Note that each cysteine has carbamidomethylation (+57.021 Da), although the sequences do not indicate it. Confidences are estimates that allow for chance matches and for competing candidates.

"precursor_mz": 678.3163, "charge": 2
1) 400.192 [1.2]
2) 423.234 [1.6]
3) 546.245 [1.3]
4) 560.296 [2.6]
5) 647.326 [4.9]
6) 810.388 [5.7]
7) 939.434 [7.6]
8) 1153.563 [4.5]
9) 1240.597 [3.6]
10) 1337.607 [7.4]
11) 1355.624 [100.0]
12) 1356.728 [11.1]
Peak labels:
| m/z | ion |
|---|---|
| 423.234 | y_3 |
| 546.245 | b_4 |
| 560.296 | y_4 |
| 647.326 | y_5 |
| 810.388 | y_6 |
| 939.434 | y_7 |
| 1153.563 | y_8 |
| 1240.597 | y_9 |
| 1355.624 | prec |
Sequences that fit:
- DSK(+86.04)EYSHTFR (fairly confident)
Modified residues: hydroxyisobutyrylation on K3
Explained intensity: 87%
Bonds covered: 7 of 9
Organism: Mus musculus
Precursor neutral mass: 1354.618 Da
Residues whose order the peaks leave open: T8-R10

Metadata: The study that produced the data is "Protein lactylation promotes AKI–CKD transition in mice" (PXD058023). The sample material stems from Mus musculus. Sample details: material: kidney. The peptides result from digestion with trypsin. Instrument of acquisition: timsTOF Pro. Charge deconvolution was applied to those fragments whose charge was readable.